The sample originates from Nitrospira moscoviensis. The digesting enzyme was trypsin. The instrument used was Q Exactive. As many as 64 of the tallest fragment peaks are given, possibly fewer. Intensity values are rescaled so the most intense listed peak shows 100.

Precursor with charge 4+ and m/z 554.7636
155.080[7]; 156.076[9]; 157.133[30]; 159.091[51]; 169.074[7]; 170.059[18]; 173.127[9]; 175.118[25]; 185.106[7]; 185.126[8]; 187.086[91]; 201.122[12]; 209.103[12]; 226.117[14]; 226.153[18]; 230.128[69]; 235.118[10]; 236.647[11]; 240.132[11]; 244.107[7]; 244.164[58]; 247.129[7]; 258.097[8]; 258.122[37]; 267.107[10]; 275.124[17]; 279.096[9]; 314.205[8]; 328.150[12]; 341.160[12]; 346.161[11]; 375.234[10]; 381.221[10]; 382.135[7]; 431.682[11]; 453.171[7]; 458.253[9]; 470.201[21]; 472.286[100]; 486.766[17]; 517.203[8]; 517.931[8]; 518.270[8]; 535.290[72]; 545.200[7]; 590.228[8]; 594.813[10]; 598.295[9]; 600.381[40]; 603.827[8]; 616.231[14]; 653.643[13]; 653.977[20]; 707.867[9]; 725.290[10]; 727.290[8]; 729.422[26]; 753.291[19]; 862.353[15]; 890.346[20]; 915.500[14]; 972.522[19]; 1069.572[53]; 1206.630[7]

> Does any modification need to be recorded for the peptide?
None to report.

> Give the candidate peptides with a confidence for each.
AWYDEHAHHPGWEKPSLR (confident)

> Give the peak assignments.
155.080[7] internal PG; 156.076[9] ?; 157.133[30] ?; 159.091[51] Imm-W; 169.074[7] ?; 170.059[18] ?; 173.127[9] internal SL-CO; 175.118[25] y1; 185.106[7] ?; 185.126[8] ?; 187.086[91] ?; 201.122[12] internal SL; 209.103[12] internal HA; 226.117[14] ?; 226.153[18] internal KP; 230.128[69] a2; 235.118[10] internal HP; 236.647[11] y4²⁺; 240.132[11] ?; 244.107[7] internal GW; 244.164[58] ?; 247.129[7] internal HH-CO; 258.097[8] ?; 258.122[37] b2; 267.107[10] internal EH; 275.124[17] internal HH; 279.096[9] internal YD; 314.205[8] ?; 328.150[12] ?; 341.160[12] internal PGW; 346.161[11] internal HAH; 375.234[10] y3; 381.221[10] ?; 382.135[7] internal DEH; 431.682[11] ?; 453.171[7] internal DEHA; 458.253[9] y7²⁺; 470.201[21] internal PGWE; 472.286[100] y4; 486.766[17] y8²⁺; 517.203[8] ?; 517.931[8] y13³⁺; 518.270[8] y13³⁺ isotope; 535.290[72] y9²⁺; 545.200[7] internal YDEH; 590.228[8] ?; 594.813[10] y10-H2O²⁺; 598.295[9] internal PGWEK; 600.381[40] y5; 603.827[8] ?; 616.231[14] ?; 653.643[13] y16³⁺; 653.977[20] y16³⁺ isotope; 707.867[9] y12²⁺; 725.290[10] ?; 727.290[8] ?; 729.422[26] y6; 753.291[19] ?; 862.353[15] ?; 890.346[20] ?; 915.500[14] y7; 972.522[19] y8; 1069.572[53] y9; 1206.630[7] y10

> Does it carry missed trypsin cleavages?
Zero missed sites.